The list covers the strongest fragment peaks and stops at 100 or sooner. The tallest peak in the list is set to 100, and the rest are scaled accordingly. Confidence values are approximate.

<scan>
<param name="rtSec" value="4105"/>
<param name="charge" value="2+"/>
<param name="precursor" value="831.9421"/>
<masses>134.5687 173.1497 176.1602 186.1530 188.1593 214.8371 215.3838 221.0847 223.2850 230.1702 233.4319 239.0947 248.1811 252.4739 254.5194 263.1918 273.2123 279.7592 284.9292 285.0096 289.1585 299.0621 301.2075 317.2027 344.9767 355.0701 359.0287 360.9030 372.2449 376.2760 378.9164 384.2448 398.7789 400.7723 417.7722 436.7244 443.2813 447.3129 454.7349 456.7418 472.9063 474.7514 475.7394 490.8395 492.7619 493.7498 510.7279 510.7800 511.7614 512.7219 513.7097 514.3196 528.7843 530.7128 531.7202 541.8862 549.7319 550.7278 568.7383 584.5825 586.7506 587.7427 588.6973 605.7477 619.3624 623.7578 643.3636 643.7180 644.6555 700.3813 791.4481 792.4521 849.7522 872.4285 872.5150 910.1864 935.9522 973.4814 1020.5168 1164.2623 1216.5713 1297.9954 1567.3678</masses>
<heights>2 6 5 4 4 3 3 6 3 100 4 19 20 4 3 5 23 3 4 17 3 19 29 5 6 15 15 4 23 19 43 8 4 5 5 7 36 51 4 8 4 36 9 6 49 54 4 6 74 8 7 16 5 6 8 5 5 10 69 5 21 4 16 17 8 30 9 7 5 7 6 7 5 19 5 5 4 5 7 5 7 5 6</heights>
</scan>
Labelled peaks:
376.2760 → y(1)
447.3129 → y(2)
619.3624 → y(4)
791.4481 → y(6)
1020.5168 → y(9)
301.2075 → b(1)
372.2449 → b(2)
443.2813 → b(3)
514.3196 → b(4)
643.3636 → b(5)
700.3813 → b(6)
872.4285 → b(8)
973.4814 → b(9)
1216.5713 → b(12)
273.2123 → a(1)
230.1702 → intact tag
Ranking:
1. [+229.1629]-AAAAEGGDTAGDAK[+229.1629] - very strong
Modifications: a TMT 6/10/11-plex tag on the N-terminus and a TMT 6/10/11-plex tag on K14 | Formula: C63[13C]8H117N17[15N]2O26 | Theoretical neutral mass: 1661.8626 Da | Error: +4.2 ppm | Matched intensity: 32% | Backbone bonds with an ion: 11 of 13 | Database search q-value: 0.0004 | Measured neutral mass: 1661.870 Da | Residues the ladder does not order: G7-D8, G11-D12

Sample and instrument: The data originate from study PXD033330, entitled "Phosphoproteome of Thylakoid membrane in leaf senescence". Species of origin: Arabidopsis thaliana. Experimental condition: material: leaf thylakoid membrane; extract: phosphopeptides (Fe3+-NTA IMAC enrichment); fraction: 03. Digestion protease: trypsin. The mass spectrometer was Q Exactive.